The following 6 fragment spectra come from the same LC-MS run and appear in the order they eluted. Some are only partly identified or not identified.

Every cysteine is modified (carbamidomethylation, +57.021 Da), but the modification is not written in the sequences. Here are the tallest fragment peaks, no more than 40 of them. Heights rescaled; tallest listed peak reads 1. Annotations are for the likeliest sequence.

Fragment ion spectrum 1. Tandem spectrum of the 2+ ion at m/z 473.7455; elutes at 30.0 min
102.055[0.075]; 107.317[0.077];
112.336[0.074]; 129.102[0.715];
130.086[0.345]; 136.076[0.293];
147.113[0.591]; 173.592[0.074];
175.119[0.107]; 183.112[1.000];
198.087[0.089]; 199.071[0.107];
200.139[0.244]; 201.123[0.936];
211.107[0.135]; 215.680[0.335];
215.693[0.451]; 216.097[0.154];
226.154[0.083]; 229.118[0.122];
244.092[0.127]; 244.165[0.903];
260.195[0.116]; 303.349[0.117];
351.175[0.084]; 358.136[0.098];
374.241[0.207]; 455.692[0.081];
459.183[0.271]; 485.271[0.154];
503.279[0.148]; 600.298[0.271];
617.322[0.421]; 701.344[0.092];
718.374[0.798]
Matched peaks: 102.055 = a1, 129.102 = y1-H2O, 130.086 = y1-NH3, 147.113 = y1, 198.087 = int(TN-H2O), 201.123 = a2, 211.107 = b2-H2O, 216.097 = int(TN), 229.118 = b2, 244.092 = int(NE), 260.195 = y2, 351.175 = y6-NH3(2+), 358.136 = int(NEN), 374.241 = y3, 459.183 = int(TNEN), 485.271 = y4-H2O, 503.279 = y4, 600.298 = y5-NH3, 617.322 = y5, 701.344 = y6-NH3, 718.374 = y6
Suggested sequence: EVTNENIK
Estimated probability: 0.98
Chemical formula: C39H67N11O16; Neutral mass: 945.476 Da

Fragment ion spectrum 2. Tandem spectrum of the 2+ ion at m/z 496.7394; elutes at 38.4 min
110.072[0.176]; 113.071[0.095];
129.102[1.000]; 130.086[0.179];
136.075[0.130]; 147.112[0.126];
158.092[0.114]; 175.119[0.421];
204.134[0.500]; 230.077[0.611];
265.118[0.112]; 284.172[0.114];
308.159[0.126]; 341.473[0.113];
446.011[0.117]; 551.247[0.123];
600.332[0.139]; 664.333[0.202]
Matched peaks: -
Suggested sequence: no peptide assigned
Neutral mass: 991.464 Da

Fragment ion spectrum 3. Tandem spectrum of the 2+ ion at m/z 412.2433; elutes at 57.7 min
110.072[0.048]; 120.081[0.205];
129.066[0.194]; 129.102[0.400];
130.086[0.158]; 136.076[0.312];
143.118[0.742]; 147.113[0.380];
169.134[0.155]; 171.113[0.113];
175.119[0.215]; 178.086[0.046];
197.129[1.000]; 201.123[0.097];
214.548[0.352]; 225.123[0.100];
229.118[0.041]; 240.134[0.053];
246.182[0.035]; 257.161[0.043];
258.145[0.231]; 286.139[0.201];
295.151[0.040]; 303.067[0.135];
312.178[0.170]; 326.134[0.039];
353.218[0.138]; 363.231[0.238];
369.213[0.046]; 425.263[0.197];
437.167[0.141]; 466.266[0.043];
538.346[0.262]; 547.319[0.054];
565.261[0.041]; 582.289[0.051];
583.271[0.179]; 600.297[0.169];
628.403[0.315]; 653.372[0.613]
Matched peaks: 110.072 = imm. H, 143.118 = a2, 171.113 = b2, 175.119 = y1, 258.145 = a3, 286.139 = b3, 295.151 = y2-NH3, 312.178 = y2, 425.263 = y3, 538.346 = y4, 653.372 = y5
Suggested sequence: GIDLIHR
Estimated probability: 0.90
Chemical formula: C36H62N12O10; Neutral mass: 822.472 Da

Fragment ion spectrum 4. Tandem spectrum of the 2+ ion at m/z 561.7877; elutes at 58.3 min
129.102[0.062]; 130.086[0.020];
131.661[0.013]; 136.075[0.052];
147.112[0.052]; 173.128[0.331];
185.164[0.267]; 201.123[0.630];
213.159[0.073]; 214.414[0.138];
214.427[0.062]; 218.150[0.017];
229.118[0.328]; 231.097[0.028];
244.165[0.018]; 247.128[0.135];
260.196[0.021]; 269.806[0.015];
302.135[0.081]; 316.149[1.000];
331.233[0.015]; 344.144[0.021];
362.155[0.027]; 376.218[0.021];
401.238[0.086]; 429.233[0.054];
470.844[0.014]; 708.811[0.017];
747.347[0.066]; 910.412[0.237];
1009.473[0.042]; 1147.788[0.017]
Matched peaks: 129.102 = y1-H2O, 130.086 = y1-NH3, 136.075 = imm. Y, 147.112 = y1, 185.164 = a2, 213.159 = b2, 260.196 = y2, 376.218 = b3, 747.347 = y6, 910.412 = y7, 1009.473 = y8
Suggested sequence: IVYNEDELK
Estimated probability: 0.90
Chemical formula: C50H79N11O18; Neutral mass: 1121.561 Da

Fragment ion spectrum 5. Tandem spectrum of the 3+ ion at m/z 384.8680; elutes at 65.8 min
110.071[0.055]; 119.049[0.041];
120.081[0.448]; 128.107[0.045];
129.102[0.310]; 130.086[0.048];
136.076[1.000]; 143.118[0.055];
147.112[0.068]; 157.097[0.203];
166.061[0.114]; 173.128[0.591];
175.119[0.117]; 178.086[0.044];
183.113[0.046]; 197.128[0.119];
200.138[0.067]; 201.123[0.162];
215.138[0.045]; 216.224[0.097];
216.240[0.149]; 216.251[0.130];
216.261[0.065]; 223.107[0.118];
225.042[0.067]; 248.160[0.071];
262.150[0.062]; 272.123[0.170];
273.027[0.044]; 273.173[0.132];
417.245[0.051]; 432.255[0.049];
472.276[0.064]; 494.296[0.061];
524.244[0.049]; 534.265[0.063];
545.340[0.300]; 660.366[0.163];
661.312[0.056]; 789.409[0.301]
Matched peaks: 129.102 = y1-H2O, 130.086 = y1-NH3, 136.076 = imm. Y, 147.112 = y1, 223.107 = a2, 273.173 = y4(2+), 432.255 = y3, 545.340 = y4, 660.366 = y5, 789.409 = y6
Suggested sequence: YSLEDLREK
Estimated probability: 0.95
Chemical formula: C50H81N13O18; Neutral mass: 1151.582 Da

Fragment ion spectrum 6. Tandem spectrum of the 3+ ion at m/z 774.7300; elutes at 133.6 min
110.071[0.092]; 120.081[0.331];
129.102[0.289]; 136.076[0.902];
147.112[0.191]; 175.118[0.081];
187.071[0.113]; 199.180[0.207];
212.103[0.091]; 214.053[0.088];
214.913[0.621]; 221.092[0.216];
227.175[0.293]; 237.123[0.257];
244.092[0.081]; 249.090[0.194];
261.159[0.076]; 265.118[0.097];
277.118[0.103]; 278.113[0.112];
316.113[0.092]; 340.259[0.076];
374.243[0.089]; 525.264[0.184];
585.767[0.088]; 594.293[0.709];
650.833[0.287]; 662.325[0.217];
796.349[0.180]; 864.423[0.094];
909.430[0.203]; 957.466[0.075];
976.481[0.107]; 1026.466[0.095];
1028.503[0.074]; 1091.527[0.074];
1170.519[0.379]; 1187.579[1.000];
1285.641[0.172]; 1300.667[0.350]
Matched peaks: -
Suggested sequence: no peptide assigned
Neutral mass: 2321.168 Da

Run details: Material from Nautilia sp. PV-1 was analysed. Sample conditions: strain: PV-1; material: cells; genome: NZ_CP026530. Digestion enzyme: trypsin. The instrument used was Q Exactive HF.